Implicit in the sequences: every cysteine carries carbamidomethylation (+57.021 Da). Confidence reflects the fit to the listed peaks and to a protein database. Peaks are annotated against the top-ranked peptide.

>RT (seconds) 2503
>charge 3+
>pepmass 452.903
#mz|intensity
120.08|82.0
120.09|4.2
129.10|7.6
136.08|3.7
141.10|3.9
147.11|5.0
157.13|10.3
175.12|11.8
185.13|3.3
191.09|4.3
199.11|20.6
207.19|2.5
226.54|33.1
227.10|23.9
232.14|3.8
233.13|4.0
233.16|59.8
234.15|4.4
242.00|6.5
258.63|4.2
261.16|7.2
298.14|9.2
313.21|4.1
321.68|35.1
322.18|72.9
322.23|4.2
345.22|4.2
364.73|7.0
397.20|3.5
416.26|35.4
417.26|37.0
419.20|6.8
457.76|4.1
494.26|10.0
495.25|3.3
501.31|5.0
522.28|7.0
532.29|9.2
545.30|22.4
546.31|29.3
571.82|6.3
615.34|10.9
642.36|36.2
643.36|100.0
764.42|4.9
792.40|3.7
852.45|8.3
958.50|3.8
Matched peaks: y1 at 147.11, y2 at 234.15, y3(2+) at 199.11, y4 at 494.26, b3 at 419.20, b4 at 532.29, b6 at 792.40, y1-H2O at 129.10, immonium F at 120.08, immonium Y at 136.08
ID: FRDIPYAPYSK (99%)
Backbone bonds with an ion: 7 of 10
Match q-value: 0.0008
Neutral mass: 1355.687 Da
Order taken from the database: F1-D3, P5-Y6

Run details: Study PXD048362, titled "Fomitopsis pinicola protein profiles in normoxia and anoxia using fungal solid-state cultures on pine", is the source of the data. Origin (species): Fomitopsis pinicola. For digestion, trypsin was used. Run on Orbitrap Exploris 480.